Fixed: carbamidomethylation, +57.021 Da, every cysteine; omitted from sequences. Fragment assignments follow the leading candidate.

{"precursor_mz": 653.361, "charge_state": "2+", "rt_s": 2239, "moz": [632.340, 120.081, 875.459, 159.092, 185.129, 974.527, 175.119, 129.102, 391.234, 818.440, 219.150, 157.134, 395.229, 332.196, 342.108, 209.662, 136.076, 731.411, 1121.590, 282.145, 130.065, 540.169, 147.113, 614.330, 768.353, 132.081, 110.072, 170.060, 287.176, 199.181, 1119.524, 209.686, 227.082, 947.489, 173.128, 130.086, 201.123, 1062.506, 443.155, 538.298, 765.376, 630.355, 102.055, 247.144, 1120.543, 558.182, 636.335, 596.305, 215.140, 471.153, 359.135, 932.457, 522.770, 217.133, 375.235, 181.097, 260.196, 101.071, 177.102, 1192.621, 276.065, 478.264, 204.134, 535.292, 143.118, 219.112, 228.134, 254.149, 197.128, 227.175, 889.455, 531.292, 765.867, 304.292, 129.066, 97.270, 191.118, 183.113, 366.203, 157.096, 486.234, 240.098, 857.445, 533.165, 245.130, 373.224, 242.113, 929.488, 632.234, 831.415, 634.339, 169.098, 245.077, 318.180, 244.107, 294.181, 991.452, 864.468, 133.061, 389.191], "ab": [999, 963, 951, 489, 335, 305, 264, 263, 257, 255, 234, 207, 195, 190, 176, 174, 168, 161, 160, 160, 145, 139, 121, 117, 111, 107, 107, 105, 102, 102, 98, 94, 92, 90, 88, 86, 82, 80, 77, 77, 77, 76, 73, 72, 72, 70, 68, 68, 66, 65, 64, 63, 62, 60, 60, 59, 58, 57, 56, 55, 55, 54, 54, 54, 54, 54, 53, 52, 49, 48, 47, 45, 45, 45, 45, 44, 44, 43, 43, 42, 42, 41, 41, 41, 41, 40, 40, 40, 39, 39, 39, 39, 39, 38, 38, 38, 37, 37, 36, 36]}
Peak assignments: 101.071 -> immonium Q | 120.081 -> immonium F | 157.134 -> a_2 | 175.119 -> y_1 | 185.129 -> b_2 | 318.180 -> AFV internal | 332.196 -> b_3 | 366.203 -> y_6(2+) | 531.292 -> y_4 | 630.355 -> y_5 | 731.411 -> y_6 | 818.440 -> y_7 | 857.445 -> y_8-H2O | 875.459 -> y_8 | 974.527 -> y_9 | 1121.590 -> y_10 | 1192.621 -> y_11
Possible sequences:
#1 IAFVGSTVQIDR (very strong, 99%)
Mods: none
Elemental formula: C58H96N16O18
Backbone bonds with an ion: 9 of 11
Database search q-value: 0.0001
Neutral mass: 1304.707 Da

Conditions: Species sampled: Toxoplasma gondii GT1. Experimental condition: material: tachyzoites. The protease here was trypsin. Acquired on Q Exactive.